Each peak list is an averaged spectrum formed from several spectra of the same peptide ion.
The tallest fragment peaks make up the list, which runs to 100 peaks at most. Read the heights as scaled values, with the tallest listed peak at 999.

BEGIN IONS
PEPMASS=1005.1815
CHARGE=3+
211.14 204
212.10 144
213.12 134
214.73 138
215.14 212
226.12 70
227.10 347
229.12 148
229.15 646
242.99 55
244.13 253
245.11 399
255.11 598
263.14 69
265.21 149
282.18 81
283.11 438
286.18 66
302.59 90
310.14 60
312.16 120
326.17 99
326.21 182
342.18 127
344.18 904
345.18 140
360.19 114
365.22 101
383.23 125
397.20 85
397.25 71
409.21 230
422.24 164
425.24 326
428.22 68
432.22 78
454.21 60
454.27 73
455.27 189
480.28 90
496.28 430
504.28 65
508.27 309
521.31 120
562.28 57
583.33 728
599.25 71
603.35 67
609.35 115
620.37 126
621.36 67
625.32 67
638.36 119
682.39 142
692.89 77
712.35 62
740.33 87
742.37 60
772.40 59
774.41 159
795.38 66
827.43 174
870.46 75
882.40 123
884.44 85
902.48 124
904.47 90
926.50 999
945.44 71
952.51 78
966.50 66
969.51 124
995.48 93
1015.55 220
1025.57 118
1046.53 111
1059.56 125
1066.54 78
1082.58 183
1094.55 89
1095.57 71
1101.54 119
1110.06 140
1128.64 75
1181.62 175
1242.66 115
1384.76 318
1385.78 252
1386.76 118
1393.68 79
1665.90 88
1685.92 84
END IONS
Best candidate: Q(pyro)SILALGEPGTFMTQDVNIIQTQIEQR
Confidence: 90%
Modified residues: cyclisation to pyroglutamate on Q1 | Molecular formula: C131H213N35O44S | Theoretical neutral mass: 3012.5226 Da | Matched intensity: 17% | Backbone bonds with an ion: 12 of 26 | Protein match: Cell division protein FtsQ (ftsQ, P06136) | Position in protein: 76-102 | Protein's organism: Escherichia coli | Order taken from the database: Q1-I3, G7-E8, P9-M13, T14-V17, T22-I24, E25-R27
Assignments:
| m/z | ion |
|---|---|
| 312.16 | b3 |
| 397.25 | a4 |
| 425.24 | b4 |
| 432.22 | y3 |
| 496.28 | b5 |
| 508.27 | y8++ |
| 609.35 | b6 |
| 774.41 | y6 |
| 884.44 | y7-H2O |
| 902.48 | y7 |
| 1015.55 | y8 |
| 1101.54 | y19-NH3++ |
| 1110.06 | y19++ |
| 1128.64 | y9 |
| 1242.66 | y10 |
| 1685.92 | y14 |

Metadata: The sample is from Escherichia coli. Spectra were acquired by HCD fragmentation.